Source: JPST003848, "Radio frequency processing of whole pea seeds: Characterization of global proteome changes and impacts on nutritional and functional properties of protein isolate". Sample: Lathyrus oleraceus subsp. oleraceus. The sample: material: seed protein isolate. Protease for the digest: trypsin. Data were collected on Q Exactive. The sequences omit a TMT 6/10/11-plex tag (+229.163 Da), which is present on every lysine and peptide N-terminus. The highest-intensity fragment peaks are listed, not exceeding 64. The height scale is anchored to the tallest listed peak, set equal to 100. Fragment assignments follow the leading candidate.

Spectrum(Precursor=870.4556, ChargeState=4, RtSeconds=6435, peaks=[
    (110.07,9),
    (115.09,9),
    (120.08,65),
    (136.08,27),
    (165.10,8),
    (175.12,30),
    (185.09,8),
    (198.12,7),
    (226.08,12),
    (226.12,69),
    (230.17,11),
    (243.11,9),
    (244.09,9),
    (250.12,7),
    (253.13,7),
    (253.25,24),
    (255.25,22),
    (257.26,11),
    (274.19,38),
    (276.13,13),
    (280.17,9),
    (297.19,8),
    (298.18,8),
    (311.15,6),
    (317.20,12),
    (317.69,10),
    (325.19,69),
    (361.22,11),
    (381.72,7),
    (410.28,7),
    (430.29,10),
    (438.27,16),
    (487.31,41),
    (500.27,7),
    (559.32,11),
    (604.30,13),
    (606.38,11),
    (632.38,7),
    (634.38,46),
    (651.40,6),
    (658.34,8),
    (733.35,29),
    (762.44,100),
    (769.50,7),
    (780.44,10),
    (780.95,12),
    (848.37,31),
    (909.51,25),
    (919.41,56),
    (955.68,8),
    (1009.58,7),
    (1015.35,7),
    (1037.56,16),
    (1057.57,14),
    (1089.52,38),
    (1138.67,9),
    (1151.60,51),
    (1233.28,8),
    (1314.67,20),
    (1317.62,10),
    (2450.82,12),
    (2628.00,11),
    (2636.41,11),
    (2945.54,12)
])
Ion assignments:
120.08,Imm-F
136.08,Imm-Y
175.12,y1
185.09,int PS
198.12,int PQ-CO
226.08,int EN-H2O
226.12,int PQ
230.17,whole tag
243.11,int QN
244.09,int EN
274.19,y2
276.13,int FQ
280.17,int LPS-H2O
298.18,int LPS
317.20,b1
325.19,int PQV
361.22,y3
430.29,b2
438.27,int LPQV
487.31,b3
604.30,y5
634.38,b4
733.35,y6
762.44,b5
848.37,y7
909.51,b6
919.41,y8
1037.56,b7
1089.52,y10
1151.60,b8
1314.67,b9
1317.62,y12
Possible sequences:
1) SLGFQFQNYLPQVLPSILDGLADENESVR, very high, 99%
PTMs: only the fixed ones
Formula: C154[13C]4H245N38[15N]O49
Calculated monoisotopic mass: 3477.7983 Da
Precursor mass error: -1.4 ppm
Bonds covered: 18 of 28
Neutral mass: 3477.793 Da
Stretches of unproven order: L10-I17, L18-D19, G20-L21, N25-E26